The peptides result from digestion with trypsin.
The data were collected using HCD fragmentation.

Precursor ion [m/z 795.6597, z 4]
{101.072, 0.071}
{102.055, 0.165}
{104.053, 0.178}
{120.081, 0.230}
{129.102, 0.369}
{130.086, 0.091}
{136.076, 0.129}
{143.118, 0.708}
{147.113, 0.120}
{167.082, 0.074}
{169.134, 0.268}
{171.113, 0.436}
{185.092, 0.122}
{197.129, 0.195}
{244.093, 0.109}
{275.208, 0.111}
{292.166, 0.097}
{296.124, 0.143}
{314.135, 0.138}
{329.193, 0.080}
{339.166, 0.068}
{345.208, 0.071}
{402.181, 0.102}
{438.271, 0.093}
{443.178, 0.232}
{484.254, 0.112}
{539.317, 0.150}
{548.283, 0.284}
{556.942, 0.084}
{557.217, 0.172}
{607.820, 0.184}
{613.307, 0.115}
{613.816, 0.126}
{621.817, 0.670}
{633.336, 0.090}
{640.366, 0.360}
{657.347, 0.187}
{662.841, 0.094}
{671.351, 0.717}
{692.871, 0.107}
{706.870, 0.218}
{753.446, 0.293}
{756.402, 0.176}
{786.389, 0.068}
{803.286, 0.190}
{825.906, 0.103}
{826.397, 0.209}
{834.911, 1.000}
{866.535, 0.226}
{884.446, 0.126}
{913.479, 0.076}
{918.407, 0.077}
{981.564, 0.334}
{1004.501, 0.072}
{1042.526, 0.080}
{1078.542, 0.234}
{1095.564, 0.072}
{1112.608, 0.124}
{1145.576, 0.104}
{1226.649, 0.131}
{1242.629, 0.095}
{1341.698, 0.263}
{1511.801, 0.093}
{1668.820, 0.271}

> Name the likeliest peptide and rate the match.
VAPVKVHQYDQFVPSEENMDLLTTYKK
Reliability: very high

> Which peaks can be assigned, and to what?
imm Q = 101.072, imm E = 102.055, imm M = 104.053, imm F = 120.081, y1-H2O = 129.102, y1-NH3 = 130.086, imm Y = 136.076, a2 = 143.118, y1 = 147.113, internal PS-H2O = 167.082, internal PV-CO = 169.134, b2 = 171.113, internal PS = 185.092, internal PV = 197.129, internal DQ = 244.093, y2 = 275.208, internal YK = 292.166, internal PSE-H2O = 296.124, internal PSE = 314.135, y3 = 438.271, internal PSEE = 443.178, y4 = 539.317, y14^3 = 556.942, internal PSEEN = 557.217, b11^2 = 633.336, y5 = 640.366, b12^2 = 706.870, y6 = 753.446, b13^2 = 756.402, y13^2 = 786.389, y14-H2O^2 = 825.906, y14-NH3^2 = 826.397, y14^2 = 834.911, y7 = 866.535, y15^2 = 884.446, y8 = 981.564, y9 = 1112.608, y10 = 1226.649, b13 = 1511.801, y14 = 1668.820

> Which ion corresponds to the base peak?
m/z 834.911 corresponds to y14^2, i.e. the last 14 residues (PSEENMDLLTTYKK), charge 2+.